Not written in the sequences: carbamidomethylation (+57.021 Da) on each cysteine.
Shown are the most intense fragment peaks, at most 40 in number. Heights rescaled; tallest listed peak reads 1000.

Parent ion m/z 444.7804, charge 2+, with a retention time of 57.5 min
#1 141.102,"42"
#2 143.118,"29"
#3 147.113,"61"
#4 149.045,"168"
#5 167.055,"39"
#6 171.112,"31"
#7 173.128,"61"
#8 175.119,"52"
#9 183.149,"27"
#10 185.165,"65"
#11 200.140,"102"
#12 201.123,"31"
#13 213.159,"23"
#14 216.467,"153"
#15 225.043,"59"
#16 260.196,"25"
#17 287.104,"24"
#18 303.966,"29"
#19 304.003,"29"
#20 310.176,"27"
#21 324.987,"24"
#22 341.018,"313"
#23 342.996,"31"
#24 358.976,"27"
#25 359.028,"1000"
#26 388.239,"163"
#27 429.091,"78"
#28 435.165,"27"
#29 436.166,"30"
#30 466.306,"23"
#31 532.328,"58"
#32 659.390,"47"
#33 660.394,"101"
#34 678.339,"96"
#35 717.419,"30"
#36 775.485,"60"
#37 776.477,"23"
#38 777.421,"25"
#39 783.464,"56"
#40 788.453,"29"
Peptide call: IPAAILYK
Posterior probability: 90%
Formula: C44H73N9O10; Mass error: -2.0 ppm; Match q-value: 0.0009; From protein: tRNA (guanine(37)-N(1))-methyltransferase (TRMT5, Q3MHN8); Residues: 467-474; Precursor neutral mass: 887.546 Da; Order taken from the database: P2-I5
Annotated peaks: y1 = 147.113, y2 = 310.176, y7²⁺ = 388.239, b5 = 466.306, a2 = 183.149

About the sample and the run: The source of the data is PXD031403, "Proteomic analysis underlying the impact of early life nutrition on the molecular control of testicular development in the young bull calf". Derived from Bos taurus. Experimental condition: material: testes parenchyma. Digested with trypsin. Mass spectrometer: Q Exactive. Fragmentation method: HCD.